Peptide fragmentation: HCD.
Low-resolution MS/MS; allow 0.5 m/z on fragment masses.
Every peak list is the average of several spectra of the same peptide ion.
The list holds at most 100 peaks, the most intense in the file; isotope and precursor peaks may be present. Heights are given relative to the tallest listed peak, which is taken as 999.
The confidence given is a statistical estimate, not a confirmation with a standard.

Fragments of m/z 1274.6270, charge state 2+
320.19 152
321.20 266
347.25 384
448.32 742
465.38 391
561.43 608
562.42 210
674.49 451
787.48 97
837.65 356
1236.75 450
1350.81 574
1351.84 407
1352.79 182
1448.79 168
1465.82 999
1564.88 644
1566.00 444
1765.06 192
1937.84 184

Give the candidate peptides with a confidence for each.
AFFVFGDSLVDNGNNNYLLTTAR (secure, 99%)

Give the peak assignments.
1465.82 (y13), 448.32 (y4), 1564.88 (y14), 561.43 (y5), 1350.81 (y12), 674.49 (y6), 1236.75 (y11), 1566.00 (y14 iso1), 1351.84 (y12 iso1), 465.38 (b4), 347.25 (y3), 837.65 (y7), 562.42 (y5 iso1), 1765.06 (y16), 1448.79 (y13-NH3)

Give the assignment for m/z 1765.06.
The ion y16 gives the peak at m/z 1765.06; it corresponds to the last 16 residues (SLVDNGNNNYLLTTAR), charge 1+.

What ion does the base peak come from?
The signal at m/z 1465.82 is annotated y13: the last 13 residues (DNGNNNYLLTTAR), charge 1+.